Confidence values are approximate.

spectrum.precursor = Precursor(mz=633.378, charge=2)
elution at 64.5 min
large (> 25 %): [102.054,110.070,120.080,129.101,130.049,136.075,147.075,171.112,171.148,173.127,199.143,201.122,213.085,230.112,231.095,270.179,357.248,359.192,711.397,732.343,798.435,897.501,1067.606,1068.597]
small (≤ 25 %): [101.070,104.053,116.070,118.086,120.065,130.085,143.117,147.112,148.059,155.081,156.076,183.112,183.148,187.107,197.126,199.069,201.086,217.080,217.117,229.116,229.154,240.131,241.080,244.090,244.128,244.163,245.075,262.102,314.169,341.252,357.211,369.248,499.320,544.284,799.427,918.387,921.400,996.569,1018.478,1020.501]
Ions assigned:
147.112,y1 +K
357.248,y3 +PI
499.320,y5 +AA
711.397,y7 +PD
798.435,y8 +S
897.501,y9 +V
996.569,y10 +V
1067.606,y11 +A
199.143,b2 +VV
270.179,b3 +A
369.248,b4 +V
129.101,y1-H2O
130.085,y1-NH3
171.148,a2
341.252,a4
240.131,AAP internal
357.211,AVVS internal
Matches:
- VVAVVSPDAAPIK (99%)
Mods: none
Intensity explained: 41%
Bonds covered: 8 of 12
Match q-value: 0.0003
Source protein: Putative regulatory protein GXM18_04135 (GXM18_04135, A0ABX6J3T6)
Organism: Blautia producta

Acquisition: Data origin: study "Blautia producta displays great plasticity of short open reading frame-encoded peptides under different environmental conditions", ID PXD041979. The sample material stems from Blautia producta ATCC 27340 = DSM 2950. Recorded for this sample: strain: DSM 2950; genome: CP039126; material: cells; time: exponential phase; medium: YCFA; extract: low-molecular-weight fraction, basic depletion (ACN/TEAB). Proteins were subjected to digestion with trypsin. Tandem mass spectra were obtained by HCD.